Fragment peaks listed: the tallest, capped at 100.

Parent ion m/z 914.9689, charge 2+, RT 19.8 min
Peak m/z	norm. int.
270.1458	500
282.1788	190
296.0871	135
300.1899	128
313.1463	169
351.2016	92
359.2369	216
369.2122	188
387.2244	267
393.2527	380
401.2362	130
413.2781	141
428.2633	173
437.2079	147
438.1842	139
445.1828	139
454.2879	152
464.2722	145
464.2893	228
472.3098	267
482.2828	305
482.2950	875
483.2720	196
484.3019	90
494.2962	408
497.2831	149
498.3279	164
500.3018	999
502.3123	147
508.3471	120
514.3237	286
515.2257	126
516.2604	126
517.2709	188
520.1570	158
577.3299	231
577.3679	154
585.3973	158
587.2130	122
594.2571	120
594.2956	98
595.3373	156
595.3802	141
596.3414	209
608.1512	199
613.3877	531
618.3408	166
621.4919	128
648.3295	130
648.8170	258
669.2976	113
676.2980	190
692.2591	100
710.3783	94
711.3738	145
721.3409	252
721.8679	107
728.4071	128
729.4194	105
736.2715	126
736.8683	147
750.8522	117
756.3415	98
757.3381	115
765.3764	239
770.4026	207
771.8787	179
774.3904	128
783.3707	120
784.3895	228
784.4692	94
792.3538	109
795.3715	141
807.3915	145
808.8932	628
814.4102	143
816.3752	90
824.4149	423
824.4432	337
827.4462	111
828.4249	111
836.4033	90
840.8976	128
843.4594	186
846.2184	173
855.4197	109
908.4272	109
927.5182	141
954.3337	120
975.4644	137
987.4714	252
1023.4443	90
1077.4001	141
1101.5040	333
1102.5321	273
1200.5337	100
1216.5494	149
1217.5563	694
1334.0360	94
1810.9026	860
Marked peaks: 282.1788 b3-H2O, 300.1899 b3, 369.2122 b4-H2O, 387.2244 b4, 393.2527 y3, 401.2362 internal-ISSI, 472.3098 a5, 482.2950 b5-H2O, 494.2962 y4, 500.3018 b5, 577.3299 y5-H2O, 585.3973 a6, 595.3373 y5, 595.3802 b6-H2O, 613.3877 b6, 710.3783 y6, 721.8679 y12²⁺, 728.4071 b7, 765.3764 y13²⁺, 807.3915 y7-NH3, 808.8932 y14²⁺, 824.4149 y7, 824.4432 b8-H2O, 987.4714 y8, 1101.5040 y9, 1102.5321 b10-NH3, 1216.5494 y10, 1217.5563 b11-NH3
Possible sequences: {"VISSILDNYNDTTFVK": "almost certain"}
Theoretical neutral mass: 1827.9254 Da
Mass error: -1.2 ppm
Explained intensity: 43%
Stretches of unproven order: V1-I2, F14-K16

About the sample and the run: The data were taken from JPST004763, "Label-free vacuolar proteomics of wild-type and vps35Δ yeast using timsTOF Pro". Sample: Saccharomyces cerevisiae. The sample: strain: BY4741; material: isolated vacuoles; genotype: vps35 deletion; time: stationary phase. Enzyme used for proteolysis: trypsin. Mass spectrometer: timsTOF Pro.